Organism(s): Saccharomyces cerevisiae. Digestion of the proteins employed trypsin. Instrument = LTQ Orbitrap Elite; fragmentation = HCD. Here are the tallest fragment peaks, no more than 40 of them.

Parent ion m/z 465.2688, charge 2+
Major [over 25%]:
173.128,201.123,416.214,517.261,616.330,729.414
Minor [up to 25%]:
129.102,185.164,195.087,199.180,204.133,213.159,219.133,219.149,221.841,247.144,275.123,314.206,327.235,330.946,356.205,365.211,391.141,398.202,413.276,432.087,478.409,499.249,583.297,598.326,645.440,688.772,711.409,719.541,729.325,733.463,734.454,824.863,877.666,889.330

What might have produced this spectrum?
SILVTPDGK (firm)

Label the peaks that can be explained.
{"729.414": "y7+", "173.128": "a2+", "616.330": "y6+", "517.261": "y5+", "201.123": "b2+", "416.214": "y4+", "314.206": "b3+", "213.159": "int(LV)", "365.211": "y7++", "185.164": "int(LV-CO)", "204.133": "y2+", "356.205": "y7-H2O++", "711.409": "y7-H2O+", "499.249": "y5-H2O+", "398.202": "y4-H2O+", "413.276": "b4+", "129.102": "y1-H2O+"}

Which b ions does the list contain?
b2, b3 and b4.